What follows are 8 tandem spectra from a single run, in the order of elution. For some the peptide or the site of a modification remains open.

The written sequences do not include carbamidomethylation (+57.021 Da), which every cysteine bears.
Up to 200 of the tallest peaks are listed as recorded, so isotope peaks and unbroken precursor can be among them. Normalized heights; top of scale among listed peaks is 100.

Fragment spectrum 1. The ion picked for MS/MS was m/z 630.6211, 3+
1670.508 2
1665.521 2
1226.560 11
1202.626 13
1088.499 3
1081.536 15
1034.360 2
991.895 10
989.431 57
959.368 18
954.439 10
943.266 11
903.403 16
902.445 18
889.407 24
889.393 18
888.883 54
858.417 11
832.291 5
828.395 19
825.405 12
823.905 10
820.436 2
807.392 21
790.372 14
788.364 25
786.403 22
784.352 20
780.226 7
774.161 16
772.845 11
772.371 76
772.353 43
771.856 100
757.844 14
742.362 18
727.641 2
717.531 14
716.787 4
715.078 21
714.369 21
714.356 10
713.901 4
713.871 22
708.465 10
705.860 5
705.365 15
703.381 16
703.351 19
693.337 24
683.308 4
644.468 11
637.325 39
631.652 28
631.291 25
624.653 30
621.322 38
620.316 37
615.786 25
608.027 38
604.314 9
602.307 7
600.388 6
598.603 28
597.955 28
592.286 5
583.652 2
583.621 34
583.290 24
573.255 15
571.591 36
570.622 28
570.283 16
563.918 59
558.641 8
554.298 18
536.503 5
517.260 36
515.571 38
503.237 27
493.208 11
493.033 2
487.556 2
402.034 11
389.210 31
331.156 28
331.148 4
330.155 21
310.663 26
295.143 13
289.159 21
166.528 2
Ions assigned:
y14++: 771.856
y15+++: 563.918
y8: 989.431
y16++: 888.883
y14++ isotope: 772.353
y5: 620.316
precursor-H3PO4+++: 597.955
y5++: 310.663
y11++: 615.786
y2: 289.159
b8-H2O: 784.352
y6-H3PO4: 703.351
y16++ isotope: 889.393
y9: 1088.499
Best hit: LSM(+15.99)PQSAAVSTT(+79.97)PPHNR (confidence 0.75); else LSM(+15.99)PQSAAVS(+79.97)TTPPHNR (confidence 0.15); else LSM(+15.99)PQSAAVST(+79.97)TPPHNR (confidence 0.05)
Localization is not certain.
Observed mass: 1888.841 Da

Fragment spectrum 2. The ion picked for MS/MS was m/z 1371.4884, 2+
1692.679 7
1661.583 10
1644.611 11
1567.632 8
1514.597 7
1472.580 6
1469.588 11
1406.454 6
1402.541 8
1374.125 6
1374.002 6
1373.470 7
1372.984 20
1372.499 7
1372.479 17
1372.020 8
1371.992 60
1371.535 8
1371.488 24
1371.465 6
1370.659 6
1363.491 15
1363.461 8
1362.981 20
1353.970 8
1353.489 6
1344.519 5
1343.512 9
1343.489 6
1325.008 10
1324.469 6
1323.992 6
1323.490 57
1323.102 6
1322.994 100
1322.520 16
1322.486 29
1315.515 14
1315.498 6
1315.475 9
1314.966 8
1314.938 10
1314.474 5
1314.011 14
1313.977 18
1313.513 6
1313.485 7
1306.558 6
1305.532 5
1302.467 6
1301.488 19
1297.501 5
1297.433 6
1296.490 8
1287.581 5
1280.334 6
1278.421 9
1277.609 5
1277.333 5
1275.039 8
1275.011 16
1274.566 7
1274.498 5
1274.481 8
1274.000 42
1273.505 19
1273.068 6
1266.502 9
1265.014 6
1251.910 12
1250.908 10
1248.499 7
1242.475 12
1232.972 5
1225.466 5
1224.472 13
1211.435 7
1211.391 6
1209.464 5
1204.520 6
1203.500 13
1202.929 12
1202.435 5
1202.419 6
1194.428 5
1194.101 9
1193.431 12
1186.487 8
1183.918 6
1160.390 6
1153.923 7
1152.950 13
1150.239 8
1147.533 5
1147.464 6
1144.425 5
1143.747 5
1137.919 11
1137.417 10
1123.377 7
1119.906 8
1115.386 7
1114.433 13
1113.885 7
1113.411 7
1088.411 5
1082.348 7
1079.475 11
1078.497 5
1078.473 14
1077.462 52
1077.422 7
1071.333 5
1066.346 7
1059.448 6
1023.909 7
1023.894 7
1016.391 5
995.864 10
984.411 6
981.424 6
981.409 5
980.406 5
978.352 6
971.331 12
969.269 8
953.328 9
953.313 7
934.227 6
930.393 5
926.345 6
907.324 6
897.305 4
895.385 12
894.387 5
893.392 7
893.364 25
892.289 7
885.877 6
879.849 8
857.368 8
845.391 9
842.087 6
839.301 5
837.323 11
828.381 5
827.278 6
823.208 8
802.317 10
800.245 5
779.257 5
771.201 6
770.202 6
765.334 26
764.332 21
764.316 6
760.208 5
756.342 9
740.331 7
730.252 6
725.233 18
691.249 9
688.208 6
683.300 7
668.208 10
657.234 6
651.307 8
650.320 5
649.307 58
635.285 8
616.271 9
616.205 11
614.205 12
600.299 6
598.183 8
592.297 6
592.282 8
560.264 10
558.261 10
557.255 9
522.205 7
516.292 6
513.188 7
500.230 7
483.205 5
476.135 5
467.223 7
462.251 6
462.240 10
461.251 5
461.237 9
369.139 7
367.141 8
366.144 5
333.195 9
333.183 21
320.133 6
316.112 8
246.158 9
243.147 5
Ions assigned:
precursor++ isotope: 1371.992
y6: 649.307
y10: 1077.462
precursor++: 1371.488
y3: 333.183
y7: 764.332
precursor-NH3++: 1362.981
y12: 1301.488
precursor-H3PO4++: 1322.520
precursor-NH3++ isotope: 1363.491
y10 isotope: 1078.473
y12-H3PO4: 1203.500
b12-H3PO4: 1242.475
y10 2nd isotope: 1079.475
y22-H3PO4++ isotope: 1137.919
y22-H3PO4++: 1137.417
y24++: 1314.938
y23++: 1250.908
b5: 557.255
b13-H3PO4: 1343.512
y2: 246.158
b9: 953.328
y4: 461.237
y13: 1402.541
internal EEG: 316.112
y5: 592.282
b4: 500.230
y8: 893.392
precursor++ 2nd isotope: 1372.499
b10: 1082.348
b8-H3PO4: 740.331
b11-H3PO4: 1113.411
y10-H2O: 1059.448
b11: 1211.391
y9 isotope: 981.409
b4-NH3: 483.205
b13-H3PO4 isotope: 1344.519
y8 isotope: 894.387
y9: 980.406
Best hit: LQEEGGGS(+79.97)DEEETGS(+79.97)PSEDGMQSAR (confidence 0.85); else LQEEGGGSDEEET(+79.97)GS(+79.97)PSEDGMQSAR (confidence 0.10)
Localization is not certain.
Bond coverage: 18 of 24; Observed mass: 2740.962 Da; Residues the ladder does not order: G6-D9, G14-S15, A24-R25

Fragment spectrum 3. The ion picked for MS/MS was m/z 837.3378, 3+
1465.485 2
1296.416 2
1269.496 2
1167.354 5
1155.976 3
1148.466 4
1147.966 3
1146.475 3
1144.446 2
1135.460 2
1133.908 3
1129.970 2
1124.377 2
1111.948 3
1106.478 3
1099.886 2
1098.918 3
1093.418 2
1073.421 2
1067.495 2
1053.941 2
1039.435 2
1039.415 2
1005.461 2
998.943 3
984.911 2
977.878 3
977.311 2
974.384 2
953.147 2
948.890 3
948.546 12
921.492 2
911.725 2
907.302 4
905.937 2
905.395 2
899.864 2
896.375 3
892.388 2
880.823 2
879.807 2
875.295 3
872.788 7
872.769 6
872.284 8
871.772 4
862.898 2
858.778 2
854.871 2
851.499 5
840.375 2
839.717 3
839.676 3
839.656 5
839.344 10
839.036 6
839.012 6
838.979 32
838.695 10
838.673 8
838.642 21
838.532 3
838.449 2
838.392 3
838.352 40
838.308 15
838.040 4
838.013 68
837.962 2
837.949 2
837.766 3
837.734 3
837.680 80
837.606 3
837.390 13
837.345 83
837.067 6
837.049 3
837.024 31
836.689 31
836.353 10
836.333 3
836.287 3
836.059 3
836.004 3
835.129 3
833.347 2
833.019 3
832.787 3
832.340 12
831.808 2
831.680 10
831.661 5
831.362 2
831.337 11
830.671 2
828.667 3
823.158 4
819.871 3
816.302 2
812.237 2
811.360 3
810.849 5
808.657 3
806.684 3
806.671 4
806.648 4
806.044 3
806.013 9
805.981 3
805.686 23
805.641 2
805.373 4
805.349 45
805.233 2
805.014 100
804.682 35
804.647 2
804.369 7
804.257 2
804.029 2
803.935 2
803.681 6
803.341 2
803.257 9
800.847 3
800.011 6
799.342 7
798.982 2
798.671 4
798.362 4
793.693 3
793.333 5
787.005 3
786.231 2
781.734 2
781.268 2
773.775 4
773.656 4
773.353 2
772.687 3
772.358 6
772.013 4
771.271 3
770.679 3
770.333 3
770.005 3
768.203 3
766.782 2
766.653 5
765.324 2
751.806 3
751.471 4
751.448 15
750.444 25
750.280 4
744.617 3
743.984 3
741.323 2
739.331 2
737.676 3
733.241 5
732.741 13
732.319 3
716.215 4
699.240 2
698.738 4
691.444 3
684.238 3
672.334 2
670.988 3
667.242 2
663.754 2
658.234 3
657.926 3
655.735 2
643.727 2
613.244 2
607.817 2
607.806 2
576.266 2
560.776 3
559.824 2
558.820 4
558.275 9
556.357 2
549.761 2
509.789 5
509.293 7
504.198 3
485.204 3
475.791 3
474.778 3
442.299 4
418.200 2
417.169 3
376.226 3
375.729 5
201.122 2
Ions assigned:
precursor-H3PO4+++: 804.682
y7: 750.444
y7 isotope: 751.448
b13-H3PO4++: 732.741
y9: 948.546
precursor-H2O+++: 831.337
y10++: 558.275
b15-NH3++: 872.284
y10-H3PO4++: 509.293
b15-NH3++ isotope: 872.788
y7++: 375.729
precursor-NH3+++: 831.661
y8: 851.499
b10: 1167.354
b13-H3PO4++ isotope: 733.241
y11-H3PO4++: 558.820
b15-H2O++: 871.772
y4: 442.299
b5: 504.198
b4: 417.169
b7-H2O: 768.203
y9++: 474.778
y11++: 607.817
b14-H3PO4++: 781.268
b13++: 781.734
b7: 786.231
y12++: 672.334
y10-NH3++: 549.761
b15-H3PO4++: 831.808
y15++: 862.898
b11: 1296.416
Best hit: SNSQSDS(+79.97)HDEEVS(+79.97)PTPPNPVVK (confidence 0.55); else SNSQS(+79.97)DSHDEEVS(+79.97)PTPPNPVVK (confidence 0.30)
Localization is not certain.
Observed mass: 2508.992 Da

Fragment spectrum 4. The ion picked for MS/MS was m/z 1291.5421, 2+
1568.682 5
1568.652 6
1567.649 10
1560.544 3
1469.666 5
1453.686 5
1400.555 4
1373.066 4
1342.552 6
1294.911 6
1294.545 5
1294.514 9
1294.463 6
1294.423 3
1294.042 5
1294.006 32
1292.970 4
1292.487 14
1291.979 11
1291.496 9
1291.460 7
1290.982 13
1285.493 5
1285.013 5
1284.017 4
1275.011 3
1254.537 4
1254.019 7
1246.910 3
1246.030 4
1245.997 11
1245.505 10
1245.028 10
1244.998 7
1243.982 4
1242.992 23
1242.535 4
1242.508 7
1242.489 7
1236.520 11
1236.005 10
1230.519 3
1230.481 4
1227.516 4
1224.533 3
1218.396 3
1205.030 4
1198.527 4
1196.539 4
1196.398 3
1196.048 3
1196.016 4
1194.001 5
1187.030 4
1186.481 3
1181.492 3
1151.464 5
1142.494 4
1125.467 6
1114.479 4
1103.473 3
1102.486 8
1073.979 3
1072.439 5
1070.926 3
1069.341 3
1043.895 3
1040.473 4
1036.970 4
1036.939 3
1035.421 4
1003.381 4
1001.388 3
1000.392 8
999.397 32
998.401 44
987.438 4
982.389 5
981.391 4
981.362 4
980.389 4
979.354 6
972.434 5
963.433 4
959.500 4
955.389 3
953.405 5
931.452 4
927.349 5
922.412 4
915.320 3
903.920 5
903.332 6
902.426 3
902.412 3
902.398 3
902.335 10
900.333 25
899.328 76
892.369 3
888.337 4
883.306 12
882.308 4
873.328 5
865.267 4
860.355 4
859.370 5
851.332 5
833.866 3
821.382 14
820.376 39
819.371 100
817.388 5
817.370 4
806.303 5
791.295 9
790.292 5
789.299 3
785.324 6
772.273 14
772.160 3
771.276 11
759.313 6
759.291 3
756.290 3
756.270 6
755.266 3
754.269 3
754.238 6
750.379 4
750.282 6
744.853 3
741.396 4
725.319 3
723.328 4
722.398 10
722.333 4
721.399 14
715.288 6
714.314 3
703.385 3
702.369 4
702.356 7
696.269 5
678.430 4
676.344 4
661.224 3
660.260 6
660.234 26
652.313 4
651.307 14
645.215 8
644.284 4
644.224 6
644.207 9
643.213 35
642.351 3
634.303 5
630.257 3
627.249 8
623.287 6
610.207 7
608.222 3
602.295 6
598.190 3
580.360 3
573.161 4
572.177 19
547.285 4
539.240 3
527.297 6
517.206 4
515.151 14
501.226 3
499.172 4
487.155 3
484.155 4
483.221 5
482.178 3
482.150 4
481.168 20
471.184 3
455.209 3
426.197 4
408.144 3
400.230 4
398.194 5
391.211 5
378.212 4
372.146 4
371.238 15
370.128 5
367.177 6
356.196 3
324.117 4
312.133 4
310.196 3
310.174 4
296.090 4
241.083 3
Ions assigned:
y7: 819.371
b8-NH3: 899.328
b9-NH3: 998.401
y7 isotope: 820.376
b6-NH3: 643.213
b9-NH3 isotope: 999.397
b6: 660.234
b8-NH3 isotope: 900.333
b5-NH3: 572.177
y3: 371.238
y7 2nd isotope: 821.382
y7-H3PO4: 721.399
b4-NH3: 515.151
y13-H3PO4++: 651.307
b7-NH3: 771.276
y15: 1567.649
y7-H3PO4 isotope: 722.398
b9-NH3 2nd isotope: 1000.392
y15 isotope: 1568.652
y5-H3PO4: 527.297
y12: 1342.552
y15-H3PO4: 1469.666
y8-H2O: 982.389
y18-NH3++: 953.405
y6: 722.333
y23++: 1227.516
b3: 372.146
precursor-H3PO4++: 1242.535
y8-H3PO4: 902.412
y16++: 833.866
b2-NH3: 241.083
b9-NH3 3rd isotope: 1001.388
Best hit: QENCGAQQVPAGPGTST(+79.97)PPSS(+79.97)PVR (confidence 0.40); else QENCGAQQVPAGPGTS(+79.97)TPPSS(+79.97)PVR (confidence 0.20); else QENCGAQQVPAGPGT(+79.97)STPPSS(+79.97)PVR (confidence 0.20)
Localization is not certain.
Observed mass: 2581.070 Da

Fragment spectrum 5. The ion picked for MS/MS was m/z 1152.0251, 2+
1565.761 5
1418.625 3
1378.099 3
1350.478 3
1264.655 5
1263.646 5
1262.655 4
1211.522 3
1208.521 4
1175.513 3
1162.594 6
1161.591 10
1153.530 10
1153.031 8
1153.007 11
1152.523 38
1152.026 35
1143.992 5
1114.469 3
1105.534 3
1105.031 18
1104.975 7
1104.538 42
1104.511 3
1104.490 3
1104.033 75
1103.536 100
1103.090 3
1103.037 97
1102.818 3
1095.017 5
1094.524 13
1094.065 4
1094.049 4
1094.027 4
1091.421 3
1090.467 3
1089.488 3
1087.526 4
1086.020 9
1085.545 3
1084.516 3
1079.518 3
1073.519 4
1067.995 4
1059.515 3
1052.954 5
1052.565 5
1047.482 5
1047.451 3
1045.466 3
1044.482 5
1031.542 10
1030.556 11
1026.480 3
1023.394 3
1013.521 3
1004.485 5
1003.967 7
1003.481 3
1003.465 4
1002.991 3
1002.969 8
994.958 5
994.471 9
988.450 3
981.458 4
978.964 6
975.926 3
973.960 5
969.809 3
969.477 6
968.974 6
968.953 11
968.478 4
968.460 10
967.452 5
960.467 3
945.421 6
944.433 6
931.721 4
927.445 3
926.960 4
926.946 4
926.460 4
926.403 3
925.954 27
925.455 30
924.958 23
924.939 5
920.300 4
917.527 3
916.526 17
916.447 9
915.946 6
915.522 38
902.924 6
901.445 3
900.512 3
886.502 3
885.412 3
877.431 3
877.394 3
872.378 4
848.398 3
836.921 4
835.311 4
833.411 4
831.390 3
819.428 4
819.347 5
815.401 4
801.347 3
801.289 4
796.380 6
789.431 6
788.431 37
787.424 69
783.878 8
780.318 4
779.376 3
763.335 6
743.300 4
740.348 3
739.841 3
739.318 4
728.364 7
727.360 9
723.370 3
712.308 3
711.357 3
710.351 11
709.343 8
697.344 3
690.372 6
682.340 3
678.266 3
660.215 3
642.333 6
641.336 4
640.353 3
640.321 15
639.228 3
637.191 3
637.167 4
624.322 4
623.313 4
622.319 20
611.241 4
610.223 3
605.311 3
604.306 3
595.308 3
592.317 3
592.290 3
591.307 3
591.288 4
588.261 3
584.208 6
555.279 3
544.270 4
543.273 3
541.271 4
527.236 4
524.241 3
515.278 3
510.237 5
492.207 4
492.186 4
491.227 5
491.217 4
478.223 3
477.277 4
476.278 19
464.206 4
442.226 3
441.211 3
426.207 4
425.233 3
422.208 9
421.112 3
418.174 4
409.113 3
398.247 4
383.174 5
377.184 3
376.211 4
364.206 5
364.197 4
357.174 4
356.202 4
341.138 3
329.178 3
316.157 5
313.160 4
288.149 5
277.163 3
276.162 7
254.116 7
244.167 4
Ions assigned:
precursor-H3PO4++ isotope: 1103.536
precursor-H3PO4++: 1103.037
precursor-H3PO4++ 2nd isotope: 1104.033
y7: 787.424
precursor-H3PO4++ 3rd isotope: 1104.538
precursor++ isotope: 1152.523
y8: 915.522
y7 isotope: 788.431
precursor++: 1152.026
y17++ isotope: 925.455
y17++ 2nd isotope: 925.954
y17++: 924.958
y4: 476.278
y8 isotope: 916.526
b7-H3PO4: 640.321
y9: 1030.556
y10: 1161.591
precursor++ 3rd isotope: 1153.530
b8-H3PO4: 727.360
y17-NH3++: 916.447
precursor++ 2nd isotope: 1153.031
y19-H2O++: 1002.969
y2: 276.162
y19-H2O++ 2nd isotope: 1003.967
b8-H3PO4 isotope: 728.364
y17-H2O++: 915.946
y7 2nd isotope: 789.431
y6: 690.372
y10 isotope: 1162.594
y18++ 2nd isotope: 969.477
y18++ isotope: 968.974
y14: 1565.761
b11-H3PO4: 1044.482
y17++ 3rd isotope: 926.460
y11: 1262.655
y4 isotope: 477.277
y18++: 968.478
b6-H3PO4: 541.271
b4-H3PO4: 357.174
y11-NH3++: 623.313
y19-H2O++ isotope: 1003.465
a6: 611.241
y5: 591.307
y2 isotope: 277.163
b14-H3PO4: 1418.625
y20-H2O++: 1059.515
y9-NH3: 1013.521
b6: 639.228
b10-H2O: 1023.394
b12-H3PO4: 1175.513
y8 2nd isotope: 917.527
Best hit: S(+79.97)ISSPSVSSETMDKPVDLSTR (confidence 0.55); else SISS(+79.97)PSVSSETMDKPVDLSTR (confidence 0.30); else SIS(+79.97)SPSVSSETMDKPVDLSTR (confidence 0.10)
Localization is not certain.
Observed mass: 2302.036 Da

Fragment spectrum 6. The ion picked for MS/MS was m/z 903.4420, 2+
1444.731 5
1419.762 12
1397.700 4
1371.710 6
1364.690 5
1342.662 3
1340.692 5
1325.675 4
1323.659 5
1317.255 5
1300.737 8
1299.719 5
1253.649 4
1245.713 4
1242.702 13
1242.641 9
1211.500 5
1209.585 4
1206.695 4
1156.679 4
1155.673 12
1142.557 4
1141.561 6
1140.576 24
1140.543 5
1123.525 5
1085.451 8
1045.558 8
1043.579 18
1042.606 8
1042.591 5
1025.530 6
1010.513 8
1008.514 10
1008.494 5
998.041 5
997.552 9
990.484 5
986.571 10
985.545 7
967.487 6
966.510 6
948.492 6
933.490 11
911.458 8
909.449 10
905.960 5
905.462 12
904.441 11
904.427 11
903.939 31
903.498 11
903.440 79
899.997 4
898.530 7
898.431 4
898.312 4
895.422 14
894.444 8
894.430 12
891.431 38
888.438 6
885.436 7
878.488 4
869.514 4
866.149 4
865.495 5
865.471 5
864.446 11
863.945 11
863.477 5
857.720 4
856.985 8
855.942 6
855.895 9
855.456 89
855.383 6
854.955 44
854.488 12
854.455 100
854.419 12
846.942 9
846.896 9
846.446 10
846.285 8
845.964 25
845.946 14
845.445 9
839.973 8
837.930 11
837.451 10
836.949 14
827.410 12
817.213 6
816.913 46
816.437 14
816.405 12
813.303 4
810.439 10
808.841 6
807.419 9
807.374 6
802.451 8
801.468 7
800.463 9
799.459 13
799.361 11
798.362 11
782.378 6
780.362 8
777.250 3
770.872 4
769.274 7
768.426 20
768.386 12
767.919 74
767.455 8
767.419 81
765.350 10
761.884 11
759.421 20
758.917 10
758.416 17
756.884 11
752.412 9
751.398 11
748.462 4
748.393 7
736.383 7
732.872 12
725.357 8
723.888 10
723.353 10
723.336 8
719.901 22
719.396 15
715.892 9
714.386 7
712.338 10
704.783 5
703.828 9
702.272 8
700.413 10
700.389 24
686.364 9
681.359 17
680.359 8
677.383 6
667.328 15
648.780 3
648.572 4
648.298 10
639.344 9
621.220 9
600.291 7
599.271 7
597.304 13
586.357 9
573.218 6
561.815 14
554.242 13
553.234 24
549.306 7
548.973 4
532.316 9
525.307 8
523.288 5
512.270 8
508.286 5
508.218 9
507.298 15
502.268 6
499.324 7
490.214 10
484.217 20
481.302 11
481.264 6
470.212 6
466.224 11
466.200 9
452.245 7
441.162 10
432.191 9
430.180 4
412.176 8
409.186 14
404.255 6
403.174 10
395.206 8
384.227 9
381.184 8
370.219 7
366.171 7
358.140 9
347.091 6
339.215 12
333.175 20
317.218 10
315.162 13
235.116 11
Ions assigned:
precursor-H3PO4++: 854.455
precursor-H3PO4++ 2nd isotope: 855.456
y16-H3PO4++: 767.419
precursor++: 903.440
y16-H3PO4++ isotope: 767.919
precursor-H3PO4++ isotope: 854.955
b10-H2O: 891.431
precursor++ isotope: 903.939
b6: 553.234
y11: 1140.576
y7-H3PO4: 700.389
y4: 484.217
y16-H3PO4++ 2nd isotope: 768.426
b4: 409.186
b6 isotope: 554.242
y8-H3PO4: 799.459
y13-H3PO4: 1242.702
y5: 597.304
y16++: 816.405
y12-H3PO4: 1155.673
y7: 798.362
precursor++ 2nd isotope: 904.441
y7 isotope: 799.361
b10: 909.449
b7-H2O: 648.298
y3: 317.218
b8: 723.353
b16-NH3++: 765.350
b11: 1008.514
y16-H2O++: 807.419
b5: 466.200
y8-H3PO4 isotope: 800.463
y6-H3PO4: 586.357
internal HGSL: 395.206
precursor-H2O++: 894.444
y11-H3PO4: 1042.606
y7-H2O: 780.362
y8-H3PO4 2nd isotope: 801.468
y5-H3PO4: 499.324
y9-H3PO4: 898.530
y13: 1340.692
y13-NH3: 1323.659
b11-H2O: 990.484
y11-NH3: 1123.525
y14-H3PO4: 1299.719
y12-H3PO4 isotope: 1156.679
b13: 1209.585
y12: 1253.649
y14: 1397.700
Best hit: SSPHGSLGSVVNSLS(+79.97)GLK (confidence 0.95)
Bond coverage: 11 of 17; Observed mass: 1804.869 Da; Residues the ladder does not order: P3-H4, S9-V10, N12-S13, G16-K18

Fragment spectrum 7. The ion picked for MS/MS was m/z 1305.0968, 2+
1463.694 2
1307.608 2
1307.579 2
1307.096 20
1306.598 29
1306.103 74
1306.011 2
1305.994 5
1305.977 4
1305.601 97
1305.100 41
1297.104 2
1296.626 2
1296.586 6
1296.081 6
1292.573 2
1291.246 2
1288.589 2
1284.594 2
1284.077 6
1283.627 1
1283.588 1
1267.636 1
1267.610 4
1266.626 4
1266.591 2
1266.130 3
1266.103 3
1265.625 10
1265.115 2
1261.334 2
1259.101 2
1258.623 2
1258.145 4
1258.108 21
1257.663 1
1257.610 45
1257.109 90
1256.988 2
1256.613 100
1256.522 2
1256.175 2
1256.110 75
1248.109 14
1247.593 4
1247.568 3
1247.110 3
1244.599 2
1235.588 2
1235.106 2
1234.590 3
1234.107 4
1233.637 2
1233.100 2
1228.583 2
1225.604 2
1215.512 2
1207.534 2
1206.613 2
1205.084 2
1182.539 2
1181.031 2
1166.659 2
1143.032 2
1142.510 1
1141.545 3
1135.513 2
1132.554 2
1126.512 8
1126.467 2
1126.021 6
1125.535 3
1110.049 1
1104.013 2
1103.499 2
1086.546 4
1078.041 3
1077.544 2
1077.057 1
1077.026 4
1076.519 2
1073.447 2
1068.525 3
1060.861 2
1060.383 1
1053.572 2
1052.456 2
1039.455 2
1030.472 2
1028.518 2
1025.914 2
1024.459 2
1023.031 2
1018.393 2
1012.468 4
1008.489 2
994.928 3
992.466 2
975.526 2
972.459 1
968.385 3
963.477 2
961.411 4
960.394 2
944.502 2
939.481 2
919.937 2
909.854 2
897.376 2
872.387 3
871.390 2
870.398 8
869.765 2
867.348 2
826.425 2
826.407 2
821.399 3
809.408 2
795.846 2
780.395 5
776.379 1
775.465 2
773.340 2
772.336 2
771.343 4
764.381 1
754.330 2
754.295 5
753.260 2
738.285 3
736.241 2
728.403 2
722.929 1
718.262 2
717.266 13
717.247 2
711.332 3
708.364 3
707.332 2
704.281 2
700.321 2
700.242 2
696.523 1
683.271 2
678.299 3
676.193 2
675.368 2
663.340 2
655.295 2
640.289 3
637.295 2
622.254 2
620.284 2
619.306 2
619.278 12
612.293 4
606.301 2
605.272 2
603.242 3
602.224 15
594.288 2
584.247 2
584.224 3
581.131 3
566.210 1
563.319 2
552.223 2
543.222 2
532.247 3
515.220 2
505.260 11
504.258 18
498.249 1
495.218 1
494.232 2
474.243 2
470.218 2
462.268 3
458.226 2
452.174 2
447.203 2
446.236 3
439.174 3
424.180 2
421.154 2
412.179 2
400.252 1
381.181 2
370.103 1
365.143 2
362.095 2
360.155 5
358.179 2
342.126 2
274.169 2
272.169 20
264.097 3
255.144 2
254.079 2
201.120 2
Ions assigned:
precursor-H3PO4++ isotope: 1256.613
precursor++ isotope: 1305.601
precursor-H3PO4++ 2nd isotope: 1257.109
precursor-H3PO4++: 1256.110
precursor-H3PO4++ 3rd isotope: 1257.610
precursor++: 1305.100
y2: 272.169
y4-H3PO4: 504.258
y4: 602.224
y5: 717.266
y5-H3PO4: 619.278
y4-H3PO4 isotope: 505.260
b12-NH3: 1265.625
b8: 870.398
precursor-H2O++ isotope: 1296.586
precursor-H2O++: 1296.081
b3: 360.155
b7-NH3: 754.295
b19-H2O++: 1077.026
internal PENAVT: 612.293
b7: 771.343
y17++: 1012.468
y3: 439.174
internal PLRPED: 708.364
y14-H3PO4++: 821.399
y19++: 1125.535
y4-H2O: 584.224
y3-H2O: 421.154
y12-H2O++: 754.330
y15++: 919.937
y8-H3PO4: 960.394
b6-NH3: 683.271
y20-H2O++: 1181.031
internal PED: 342.126
y5-NH3: 700.242
y5-H3PO4 isotope: 620.284
y19-H3PO4++: 1076.519
internal PENA: 412.179
y2-NH3: 255.144
y17-H3PO4++: 963.477
Best hit: MVEPENAVTITPLRPEDDYS(+79.97)PR (confidence 0.90)
Bond coverage: 8 of 21; Observed mass: 2608.179 Da; Residues the ladder does not order: M1-E3, P4-E5, N6-A7, T9-D17, P21-R22

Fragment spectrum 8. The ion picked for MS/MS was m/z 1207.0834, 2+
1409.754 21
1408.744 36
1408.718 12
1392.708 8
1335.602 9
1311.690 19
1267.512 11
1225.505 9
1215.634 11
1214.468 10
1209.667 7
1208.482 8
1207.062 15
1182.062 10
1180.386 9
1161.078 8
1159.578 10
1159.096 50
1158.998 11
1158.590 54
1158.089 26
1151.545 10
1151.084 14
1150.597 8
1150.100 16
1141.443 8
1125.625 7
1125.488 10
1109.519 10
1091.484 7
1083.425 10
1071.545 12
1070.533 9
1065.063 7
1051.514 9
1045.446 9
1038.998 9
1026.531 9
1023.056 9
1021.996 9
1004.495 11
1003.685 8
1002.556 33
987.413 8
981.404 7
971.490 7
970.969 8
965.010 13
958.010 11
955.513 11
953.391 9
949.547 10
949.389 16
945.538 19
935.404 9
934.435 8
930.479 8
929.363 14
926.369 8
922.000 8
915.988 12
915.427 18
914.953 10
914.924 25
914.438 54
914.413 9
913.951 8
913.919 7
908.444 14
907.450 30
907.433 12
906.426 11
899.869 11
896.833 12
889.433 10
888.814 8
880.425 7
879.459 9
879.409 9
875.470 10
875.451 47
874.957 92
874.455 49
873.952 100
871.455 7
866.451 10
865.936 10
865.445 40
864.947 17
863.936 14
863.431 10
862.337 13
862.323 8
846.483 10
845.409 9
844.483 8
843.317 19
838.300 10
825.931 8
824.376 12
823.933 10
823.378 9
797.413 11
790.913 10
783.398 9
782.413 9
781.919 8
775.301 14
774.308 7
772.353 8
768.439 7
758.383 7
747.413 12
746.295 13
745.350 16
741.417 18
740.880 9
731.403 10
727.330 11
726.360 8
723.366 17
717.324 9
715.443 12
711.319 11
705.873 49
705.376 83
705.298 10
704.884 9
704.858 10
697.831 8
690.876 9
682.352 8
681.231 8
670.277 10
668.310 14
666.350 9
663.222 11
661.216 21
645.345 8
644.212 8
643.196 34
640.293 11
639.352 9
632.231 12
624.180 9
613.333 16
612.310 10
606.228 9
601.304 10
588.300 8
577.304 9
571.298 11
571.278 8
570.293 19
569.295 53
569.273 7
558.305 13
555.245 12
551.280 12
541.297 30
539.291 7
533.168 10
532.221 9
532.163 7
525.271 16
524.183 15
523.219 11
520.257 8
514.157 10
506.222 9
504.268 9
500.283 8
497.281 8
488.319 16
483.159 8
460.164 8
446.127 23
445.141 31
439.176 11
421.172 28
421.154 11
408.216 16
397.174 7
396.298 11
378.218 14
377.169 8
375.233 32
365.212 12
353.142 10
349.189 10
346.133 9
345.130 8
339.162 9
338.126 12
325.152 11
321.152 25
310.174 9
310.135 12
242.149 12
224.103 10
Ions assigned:
y17++: 873.952
y17++ 2nd isotope: 874.957
precursor-H3PO4++ isotope: 1158.590
b6-H3PO4: 569.295
precursor-H3PO4++ 2nd isotope: 1159.096
y17++ isotope: 874.455
y17++ 3rd isotope: 875.451
y17-NH3++: 865.445
y13: 1408.744
y9: 1002.556
y3: 375.233
b10-H3PO4: 907.450
precursor-H3PO4++: 1158.089
y13 isotope: 1409.754
b6-H3PO4 isotope: 570.293
y12: 1311.690
y8: 945.538
y17-H2O++: 864.947
b8-H3PO4: 723.366
y4: 488.319
y19-H3PO4++: 965.010
y6: 715.443
b11-H3PO4: 1004.495
b6-H3PO4 2nd isotope: 571.298
b7-H3PO4: 666.350
y20++: 1070.533
y13++: 704.884
y7: 844.483
b10-H2O: 987.413
y21-H3PO4++: 1065.063
Best hit: GESLS(+79.97)LPGPSPPPDGTEQVIISR (confidence 0.80)
Observed mass: 2412.152 Da

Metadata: Species sampled: Homo sapiens. Peptides were generated by digestion with trypsin. Spectra were acquired on autoflex.